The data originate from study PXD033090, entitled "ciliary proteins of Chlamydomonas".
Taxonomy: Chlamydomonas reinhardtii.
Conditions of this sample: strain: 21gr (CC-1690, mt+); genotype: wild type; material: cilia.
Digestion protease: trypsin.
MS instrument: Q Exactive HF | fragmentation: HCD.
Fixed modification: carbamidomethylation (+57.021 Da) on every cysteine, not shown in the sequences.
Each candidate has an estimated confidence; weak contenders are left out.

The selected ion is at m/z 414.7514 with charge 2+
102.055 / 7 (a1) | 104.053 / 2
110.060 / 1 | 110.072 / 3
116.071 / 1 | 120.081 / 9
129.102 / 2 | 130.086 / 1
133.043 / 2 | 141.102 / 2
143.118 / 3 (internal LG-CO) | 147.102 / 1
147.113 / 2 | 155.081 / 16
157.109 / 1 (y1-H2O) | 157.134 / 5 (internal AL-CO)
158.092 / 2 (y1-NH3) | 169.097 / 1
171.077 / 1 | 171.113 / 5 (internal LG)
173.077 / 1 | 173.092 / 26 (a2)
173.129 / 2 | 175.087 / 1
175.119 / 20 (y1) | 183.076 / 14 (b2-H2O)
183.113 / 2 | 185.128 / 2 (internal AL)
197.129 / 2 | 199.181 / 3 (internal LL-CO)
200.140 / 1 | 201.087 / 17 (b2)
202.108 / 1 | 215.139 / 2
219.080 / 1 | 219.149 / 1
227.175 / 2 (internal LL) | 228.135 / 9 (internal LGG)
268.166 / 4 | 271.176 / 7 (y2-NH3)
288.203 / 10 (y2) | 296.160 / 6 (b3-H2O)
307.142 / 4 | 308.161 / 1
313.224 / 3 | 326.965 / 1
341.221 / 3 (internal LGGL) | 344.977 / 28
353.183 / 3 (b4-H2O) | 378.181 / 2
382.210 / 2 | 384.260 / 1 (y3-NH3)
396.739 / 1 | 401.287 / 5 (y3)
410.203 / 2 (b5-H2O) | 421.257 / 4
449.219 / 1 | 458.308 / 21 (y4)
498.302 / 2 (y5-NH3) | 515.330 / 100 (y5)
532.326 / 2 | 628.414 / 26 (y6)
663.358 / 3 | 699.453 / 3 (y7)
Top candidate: EALGGLLR
Assignment confidence: firm, 99%
Modifications: none
Elemental formula: C36H65N11O11
Calculated mass: 827.4865 Da
Error: +2.1 ppm
Bonds covered: 7 of 7
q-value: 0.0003
Protein match: Central pair complex 1 (CPC1, Q6J4H1)
Location: 185-192
Species: Chlamydomonas reinhardtii